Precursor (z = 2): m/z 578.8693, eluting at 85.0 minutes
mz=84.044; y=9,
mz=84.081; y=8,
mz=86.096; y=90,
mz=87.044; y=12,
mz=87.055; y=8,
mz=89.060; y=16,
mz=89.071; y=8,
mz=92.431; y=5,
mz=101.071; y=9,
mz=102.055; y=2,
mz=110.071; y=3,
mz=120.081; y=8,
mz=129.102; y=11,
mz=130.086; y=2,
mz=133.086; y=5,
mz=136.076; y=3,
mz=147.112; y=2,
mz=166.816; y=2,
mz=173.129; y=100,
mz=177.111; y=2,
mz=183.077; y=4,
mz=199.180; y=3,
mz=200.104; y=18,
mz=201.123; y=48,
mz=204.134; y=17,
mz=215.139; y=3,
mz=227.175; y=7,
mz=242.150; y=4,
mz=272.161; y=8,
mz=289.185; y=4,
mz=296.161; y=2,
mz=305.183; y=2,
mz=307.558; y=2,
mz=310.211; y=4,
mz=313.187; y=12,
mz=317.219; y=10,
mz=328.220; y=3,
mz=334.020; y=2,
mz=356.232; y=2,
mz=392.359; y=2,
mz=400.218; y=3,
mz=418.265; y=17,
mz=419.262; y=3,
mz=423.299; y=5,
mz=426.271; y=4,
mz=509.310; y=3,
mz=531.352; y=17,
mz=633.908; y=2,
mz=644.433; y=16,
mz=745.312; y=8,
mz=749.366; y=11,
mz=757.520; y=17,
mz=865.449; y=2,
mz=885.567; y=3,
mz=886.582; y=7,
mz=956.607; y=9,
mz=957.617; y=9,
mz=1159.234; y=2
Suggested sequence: SLAQLILTIGK
How sure: very high
Competing matches: none close
Error: +1.2 ppm
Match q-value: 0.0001
Stretches of unproven order: S1-L2
Peak labels:
84.044 immonium Q-NH3
84.081 immonium K-NH3
86.096 immonium L/I
101.071 immonium Q
129.102 y_1-H2O
130.086 y_1-NH3
147.112 y_1
173.129 a_2
199.180 LI-CO internal
200.104 AQ internal
201.123 b_2
204.134 y_2
215.139 LT internal
227.175 LI internal
242.150 QL internal
272.161 b_3
313.187 LAQ internal
317.219 y_3
400.218 b_4
418.265 y_4
426.271 LAQL internal
531.352 y_5
644.433 y_6
757.520 y_7
885.567 y_8
956.607 y_9
957.617 y_9 M+1

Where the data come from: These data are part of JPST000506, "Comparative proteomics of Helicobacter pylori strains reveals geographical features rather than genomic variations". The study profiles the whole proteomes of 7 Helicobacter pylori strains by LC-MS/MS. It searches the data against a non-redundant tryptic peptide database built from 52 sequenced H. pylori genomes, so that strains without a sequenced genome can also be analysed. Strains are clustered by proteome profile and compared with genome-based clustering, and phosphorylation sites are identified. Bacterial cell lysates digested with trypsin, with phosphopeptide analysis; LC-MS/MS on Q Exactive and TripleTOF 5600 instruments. Conditions of this sample: organism: Helicobacter pylori. enzyme=trypsin.